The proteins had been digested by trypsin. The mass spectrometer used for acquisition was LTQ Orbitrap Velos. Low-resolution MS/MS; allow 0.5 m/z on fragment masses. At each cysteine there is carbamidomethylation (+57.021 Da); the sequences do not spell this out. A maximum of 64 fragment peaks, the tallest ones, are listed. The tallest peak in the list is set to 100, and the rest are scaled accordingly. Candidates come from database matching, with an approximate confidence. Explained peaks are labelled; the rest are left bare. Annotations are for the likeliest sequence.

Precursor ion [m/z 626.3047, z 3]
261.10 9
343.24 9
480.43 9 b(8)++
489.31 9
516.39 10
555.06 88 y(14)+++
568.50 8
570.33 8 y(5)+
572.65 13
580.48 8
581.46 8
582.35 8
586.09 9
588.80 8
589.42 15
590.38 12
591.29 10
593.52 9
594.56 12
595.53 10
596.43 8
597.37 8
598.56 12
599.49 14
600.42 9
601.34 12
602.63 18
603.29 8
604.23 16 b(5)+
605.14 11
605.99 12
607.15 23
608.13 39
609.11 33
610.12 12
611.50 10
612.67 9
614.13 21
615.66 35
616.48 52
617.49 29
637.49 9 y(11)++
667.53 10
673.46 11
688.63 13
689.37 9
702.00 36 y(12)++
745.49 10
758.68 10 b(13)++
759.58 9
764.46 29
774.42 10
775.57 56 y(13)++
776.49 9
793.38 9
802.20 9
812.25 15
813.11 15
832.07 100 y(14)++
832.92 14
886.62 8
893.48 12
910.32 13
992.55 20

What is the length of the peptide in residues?
Residue count: 16.

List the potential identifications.
1. DVLM[Oxidation]EEIIANYHANTK	99%

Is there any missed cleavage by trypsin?
The peptide contains none.

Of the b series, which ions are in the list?
b5, b8 and b13.